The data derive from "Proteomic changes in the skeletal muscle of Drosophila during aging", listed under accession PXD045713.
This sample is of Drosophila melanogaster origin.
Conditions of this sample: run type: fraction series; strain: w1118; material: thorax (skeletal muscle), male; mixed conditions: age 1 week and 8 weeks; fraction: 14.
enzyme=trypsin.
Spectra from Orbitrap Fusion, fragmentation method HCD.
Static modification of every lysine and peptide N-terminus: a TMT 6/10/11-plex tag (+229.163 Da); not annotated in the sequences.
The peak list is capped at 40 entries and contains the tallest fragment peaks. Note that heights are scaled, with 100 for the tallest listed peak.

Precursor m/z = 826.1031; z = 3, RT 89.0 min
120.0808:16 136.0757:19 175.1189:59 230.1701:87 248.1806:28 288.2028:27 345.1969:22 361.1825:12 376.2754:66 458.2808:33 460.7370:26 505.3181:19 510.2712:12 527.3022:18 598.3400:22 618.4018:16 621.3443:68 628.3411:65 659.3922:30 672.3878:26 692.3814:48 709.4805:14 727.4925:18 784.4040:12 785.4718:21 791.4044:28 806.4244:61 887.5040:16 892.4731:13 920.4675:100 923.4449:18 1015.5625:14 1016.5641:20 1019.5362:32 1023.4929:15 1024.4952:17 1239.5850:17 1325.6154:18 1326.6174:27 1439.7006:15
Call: AGGSLGLM(ox)QPGGDTEELLEK (90%)
PTMs: oxidation on M8
Formula: C100[13C]8H180N24[15N]2O37S
Observed mass: 2475.287 Da
Ion assignments:
* 376.2754 = y1 +K
* 505.3181 = y2 +E
* 618.4018 = y3 +L
* 672.3878 = b6
* 785.4718 = b7 +L
* 230.1701 = tag ion